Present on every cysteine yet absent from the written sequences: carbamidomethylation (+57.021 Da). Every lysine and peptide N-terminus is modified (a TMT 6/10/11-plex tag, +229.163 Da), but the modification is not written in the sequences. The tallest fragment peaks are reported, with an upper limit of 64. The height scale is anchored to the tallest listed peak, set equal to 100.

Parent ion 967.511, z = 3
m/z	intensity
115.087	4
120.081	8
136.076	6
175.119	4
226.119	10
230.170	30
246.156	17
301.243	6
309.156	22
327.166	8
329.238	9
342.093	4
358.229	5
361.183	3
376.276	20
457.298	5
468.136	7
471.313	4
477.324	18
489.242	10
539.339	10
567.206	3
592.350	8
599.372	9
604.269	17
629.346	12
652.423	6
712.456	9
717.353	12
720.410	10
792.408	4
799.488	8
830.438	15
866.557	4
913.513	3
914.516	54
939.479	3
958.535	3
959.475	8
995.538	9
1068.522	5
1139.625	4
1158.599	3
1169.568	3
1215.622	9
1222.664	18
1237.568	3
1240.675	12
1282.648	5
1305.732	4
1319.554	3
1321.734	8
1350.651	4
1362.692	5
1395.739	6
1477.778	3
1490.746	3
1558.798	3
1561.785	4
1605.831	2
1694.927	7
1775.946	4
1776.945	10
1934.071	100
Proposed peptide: QLQLSDPQTVAGAFGYFQQDTK, confident, 99%
Modified residues: only the fixed ones
Chemical formula: C125[13C]8H204N30[15N]2O40
Calculated mass: 2899.5122 Da
Intensity explained: 46%
Backbone bonds with an ion: 18 of 21
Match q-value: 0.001
Observed mass: 2899.511 Da
Peak annotations:
- 376.276: y1
- 477.324: y2
- 592.350: y3
- 720.410: y4
- 995.538: y6
- 1158.599: y7
- 1215.622: y8
- 1362.692: y9
- 1490.746: y11
- 1561.785: y12
- 358.229: b1
- 471.313: b2
- 599.372: b3
- 712.456: b4
- 799.488: b5
- 914.516: b6
- 1139.625: b8
- 1240.675: b9
- 1222.664: b9-18
- 1321.734: b10-18
- 309.156: internal PQT-18
- 327.166: internal PQT
- 120.081: immonium F
- 136.076: immonium Y
- 230.170: tag ion

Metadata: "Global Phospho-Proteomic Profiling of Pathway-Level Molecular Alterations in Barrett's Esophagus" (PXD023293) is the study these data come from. In terms of species, the sample is from Homo sapiens. Proteolytic enzyme: trypsin. Instrument: Q Exactive HF-X. Processing: isotope clusters collapsed and converted to charge 1; other peaks left as measured.